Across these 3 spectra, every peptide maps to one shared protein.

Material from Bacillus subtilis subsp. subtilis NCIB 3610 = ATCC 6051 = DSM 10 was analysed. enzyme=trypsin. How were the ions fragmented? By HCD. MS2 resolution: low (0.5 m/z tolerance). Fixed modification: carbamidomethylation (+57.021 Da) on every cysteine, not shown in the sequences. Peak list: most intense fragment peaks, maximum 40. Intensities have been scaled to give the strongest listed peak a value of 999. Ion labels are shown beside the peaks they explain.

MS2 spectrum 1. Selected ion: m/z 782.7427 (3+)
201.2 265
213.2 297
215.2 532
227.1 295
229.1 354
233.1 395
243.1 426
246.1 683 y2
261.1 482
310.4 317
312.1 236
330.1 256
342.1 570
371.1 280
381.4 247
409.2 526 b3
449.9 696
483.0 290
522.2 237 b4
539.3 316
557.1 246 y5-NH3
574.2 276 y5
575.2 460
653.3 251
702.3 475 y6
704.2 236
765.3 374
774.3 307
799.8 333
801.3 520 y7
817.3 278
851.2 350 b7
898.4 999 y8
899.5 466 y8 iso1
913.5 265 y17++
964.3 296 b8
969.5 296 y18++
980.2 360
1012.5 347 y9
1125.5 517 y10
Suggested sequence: MNYISNQLLSGLNPVQQEAVK
Assignment confidence: 98%

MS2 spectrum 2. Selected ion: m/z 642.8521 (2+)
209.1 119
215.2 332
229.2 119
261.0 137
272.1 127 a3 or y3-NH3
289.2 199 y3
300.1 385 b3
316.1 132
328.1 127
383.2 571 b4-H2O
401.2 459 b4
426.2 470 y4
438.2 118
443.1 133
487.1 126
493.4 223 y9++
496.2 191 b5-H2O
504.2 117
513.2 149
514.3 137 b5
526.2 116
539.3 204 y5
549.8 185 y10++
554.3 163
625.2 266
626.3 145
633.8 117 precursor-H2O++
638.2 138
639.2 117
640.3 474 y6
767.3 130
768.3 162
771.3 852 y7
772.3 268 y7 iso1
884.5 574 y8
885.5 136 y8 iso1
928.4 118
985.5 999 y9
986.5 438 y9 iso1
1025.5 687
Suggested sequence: DAITLMTLHAAK
Assignment confidence: 99%

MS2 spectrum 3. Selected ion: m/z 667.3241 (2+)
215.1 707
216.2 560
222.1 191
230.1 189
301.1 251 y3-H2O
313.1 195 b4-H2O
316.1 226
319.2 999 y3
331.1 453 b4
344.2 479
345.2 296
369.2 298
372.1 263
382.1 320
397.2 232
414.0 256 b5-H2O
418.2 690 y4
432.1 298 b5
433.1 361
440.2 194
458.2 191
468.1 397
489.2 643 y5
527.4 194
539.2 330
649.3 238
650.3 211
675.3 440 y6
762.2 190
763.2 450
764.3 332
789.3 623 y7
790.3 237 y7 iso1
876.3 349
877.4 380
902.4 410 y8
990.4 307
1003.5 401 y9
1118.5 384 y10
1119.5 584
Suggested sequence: TGGDTLNWAVGDK
Assignment confidence: 99%

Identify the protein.
ATP-dependent DNA helicase PcrA (pcrA, O34580).

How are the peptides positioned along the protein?
MNYISNQLLSGLNPVQQEAVK (1-21), DAITLMTLHAAK (558-569), TGGDTLNWAVGDK (681-693).

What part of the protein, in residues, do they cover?
The sequence coverage is 46 of 739 residues, equal to 6%.